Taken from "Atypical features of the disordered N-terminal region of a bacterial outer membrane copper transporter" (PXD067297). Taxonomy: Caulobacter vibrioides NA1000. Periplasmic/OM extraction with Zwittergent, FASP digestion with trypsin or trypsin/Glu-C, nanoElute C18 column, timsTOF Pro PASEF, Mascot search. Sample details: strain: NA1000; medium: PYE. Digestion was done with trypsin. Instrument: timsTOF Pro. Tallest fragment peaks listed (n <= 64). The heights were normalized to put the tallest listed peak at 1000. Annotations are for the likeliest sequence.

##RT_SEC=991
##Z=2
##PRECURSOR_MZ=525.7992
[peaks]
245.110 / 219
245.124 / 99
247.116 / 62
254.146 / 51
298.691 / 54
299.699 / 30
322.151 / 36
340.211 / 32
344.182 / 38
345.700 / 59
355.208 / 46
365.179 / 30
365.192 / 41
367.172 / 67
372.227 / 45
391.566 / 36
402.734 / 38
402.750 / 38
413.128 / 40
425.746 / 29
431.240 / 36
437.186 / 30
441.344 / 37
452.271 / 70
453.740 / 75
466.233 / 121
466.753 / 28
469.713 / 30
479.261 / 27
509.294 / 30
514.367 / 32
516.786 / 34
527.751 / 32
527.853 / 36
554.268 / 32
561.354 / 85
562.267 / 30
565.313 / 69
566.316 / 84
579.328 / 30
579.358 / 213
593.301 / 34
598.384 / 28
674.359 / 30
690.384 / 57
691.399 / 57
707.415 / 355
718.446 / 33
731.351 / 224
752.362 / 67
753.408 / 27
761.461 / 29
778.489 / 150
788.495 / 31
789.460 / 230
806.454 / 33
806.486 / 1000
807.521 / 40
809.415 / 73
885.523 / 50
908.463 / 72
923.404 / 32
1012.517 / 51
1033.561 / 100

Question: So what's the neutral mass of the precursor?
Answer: By the relation M = (m/z − 1.00728) × 2, M is 1049.584 Da.

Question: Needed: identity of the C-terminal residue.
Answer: E, glutamate.

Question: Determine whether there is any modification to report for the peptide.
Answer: No modifications to list.

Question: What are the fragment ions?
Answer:
245.11,y2 +PE
344.18,y3 +V
809.42,y7
579.36,b5
707.42,b6 +Q
806.49,b7 +V
452.27,b8^2 +P
561.35,b5-H2O
690.38,b6-NH3
345.70,b6-NH3^2
789.46,b7-NH3
885.52,b8-H2O
778.49,a7
516.79,precursor-H2O^2
365.19,int. HQV
367.17,int. THQ

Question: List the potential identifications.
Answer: KIVTHQVPE [95%]

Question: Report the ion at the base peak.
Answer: The peak at m/z 806.486 is the ion b7, which here means the first 7 residues (KIVTHQV), charge 1+.

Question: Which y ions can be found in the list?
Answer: y2, y3 and y7.

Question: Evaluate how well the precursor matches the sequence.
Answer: Theory gives m/z 525.8007; the error is then -2.9 ppm.